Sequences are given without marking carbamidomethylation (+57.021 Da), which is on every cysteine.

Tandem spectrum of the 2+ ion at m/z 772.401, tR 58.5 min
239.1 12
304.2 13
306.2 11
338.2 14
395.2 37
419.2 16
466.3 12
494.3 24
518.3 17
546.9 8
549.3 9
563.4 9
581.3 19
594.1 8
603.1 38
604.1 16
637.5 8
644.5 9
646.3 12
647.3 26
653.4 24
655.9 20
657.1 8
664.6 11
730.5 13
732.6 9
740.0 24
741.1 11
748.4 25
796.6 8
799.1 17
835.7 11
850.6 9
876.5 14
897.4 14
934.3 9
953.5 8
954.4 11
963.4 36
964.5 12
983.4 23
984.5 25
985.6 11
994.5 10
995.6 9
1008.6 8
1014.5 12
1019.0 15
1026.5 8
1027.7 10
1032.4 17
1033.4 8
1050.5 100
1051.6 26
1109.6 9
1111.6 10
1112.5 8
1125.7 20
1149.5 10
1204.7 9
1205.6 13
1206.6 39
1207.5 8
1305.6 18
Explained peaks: y2 +ER = 304.2; y3 +D = 419.2; y4 +V = 518.3; y5 +E = 647.3; y6 +T = 748.4; y7 +Q = 876.5; y8 +S = 963.4; y9 +S = 1050.5; y10 +V = 1149.5; y11 +G = 1206.6; y12 +V = 1305.6; y12²⁺ = 653.4; b2 +[Delta:H(2)C(2)]-VL = 239.1; b3 +V = 338.2; b4 +G = 395.2; b5 +V = 494.3; b6 +S = 581.3; b8 +SQ = 796.6; b9 +T = 897.4; b10 +E = 1026.5; b11 +V = 1125.7; y9-H2O = 1032.4; b6-H2O = 563.4; b10-H2O = 1008.6; a5 = 466.3; y8 iso1 = 964.5; y9 iso1 = 1051.6; y11 iso1 = 1207.5
Proposed peptides: {"[Delta:H(2)C(2)]-VLVGVSSQTEVDER": 0.85}
Calculated monoisotopic mass: 1542.7890 Da
Intensity explained: 56%
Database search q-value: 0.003

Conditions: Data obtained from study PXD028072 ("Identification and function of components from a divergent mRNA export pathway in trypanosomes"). The sample was prepared from Trypanosoma cruzi Dm28c. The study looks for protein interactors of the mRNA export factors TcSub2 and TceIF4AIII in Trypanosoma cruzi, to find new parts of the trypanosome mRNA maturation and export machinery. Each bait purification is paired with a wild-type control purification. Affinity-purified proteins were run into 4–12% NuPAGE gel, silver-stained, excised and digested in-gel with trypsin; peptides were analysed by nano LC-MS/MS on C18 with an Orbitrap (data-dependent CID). Sample conditions: strain: Dm28c; genotype: wild type. Proteins were subjected to digestion with trypsin. Acquisition was done on LTQ Orbitrap XL ETD. Expect fragment mass errors of up to 0.5 m/z.